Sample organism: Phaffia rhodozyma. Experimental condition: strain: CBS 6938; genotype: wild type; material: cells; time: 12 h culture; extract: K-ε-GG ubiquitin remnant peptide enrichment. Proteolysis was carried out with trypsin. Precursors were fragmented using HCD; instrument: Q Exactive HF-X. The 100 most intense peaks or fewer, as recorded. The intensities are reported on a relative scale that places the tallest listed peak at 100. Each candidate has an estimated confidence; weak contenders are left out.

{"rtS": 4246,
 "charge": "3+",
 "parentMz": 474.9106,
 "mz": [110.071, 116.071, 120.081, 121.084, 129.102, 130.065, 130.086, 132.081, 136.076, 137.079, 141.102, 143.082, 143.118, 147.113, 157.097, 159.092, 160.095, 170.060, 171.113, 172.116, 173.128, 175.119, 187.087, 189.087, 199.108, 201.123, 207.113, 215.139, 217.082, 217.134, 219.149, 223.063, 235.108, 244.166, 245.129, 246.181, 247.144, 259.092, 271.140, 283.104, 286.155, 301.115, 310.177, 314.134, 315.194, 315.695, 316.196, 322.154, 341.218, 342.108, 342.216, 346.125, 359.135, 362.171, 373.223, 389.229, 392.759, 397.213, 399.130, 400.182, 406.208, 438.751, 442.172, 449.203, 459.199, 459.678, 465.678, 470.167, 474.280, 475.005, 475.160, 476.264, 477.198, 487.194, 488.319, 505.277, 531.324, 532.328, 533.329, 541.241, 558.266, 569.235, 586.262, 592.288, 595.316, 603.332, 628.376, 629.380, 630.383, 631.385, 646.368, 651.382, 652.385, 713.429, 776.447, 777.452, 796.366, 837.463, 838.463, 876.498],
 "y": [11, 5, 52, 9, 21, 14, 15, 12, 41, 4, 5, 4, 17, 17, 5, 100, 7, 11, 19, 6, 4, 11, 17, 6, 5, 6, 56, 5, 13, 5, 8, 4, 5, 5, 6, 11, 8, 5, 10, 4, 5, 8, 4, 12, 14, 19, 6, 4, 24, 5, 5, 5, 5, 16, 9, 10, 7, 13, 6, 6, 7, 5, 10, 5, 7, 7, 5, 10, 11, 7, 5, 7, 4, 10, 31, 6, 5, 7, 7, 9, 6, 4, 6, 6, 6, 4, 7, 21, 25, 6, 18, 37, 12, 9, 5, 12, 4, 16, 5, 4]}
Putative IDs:
1. WGDGAVWYK[GG]VK 99%
Mass error: +0.6 ppm; Intensity explained: 33%; Backbone bonds with an ion: 7 of 10; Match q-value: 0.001; From protein: DNA-directed RNA polymerase subunit E (A0A0F7SHU8); Protein positions: 61-71; Order taken from the database: W1-D3, G4-A5
Ion assignments: 129.102: y1-H2O | 130.086: y1-NH3 | 136.076: Imm-Y | 137.079: Imm-Y isotope | 147.113: y1 | 159.092: Imm-W | 160.095: Imm-W isotope | 246.181: y2 | 301.115: GDGA internal | 359.135: b3 | 459.199: a5 | 487.194: b5 | 488.319: y3 | 505.277: YK[GG]V internal | 558.266: a6 | 586.262: b6 | 592.288: WYK[GG] internal | 651.382: y4 | 652.385: y4 isotope | 837.463: y5 | 838.463: y5 isotope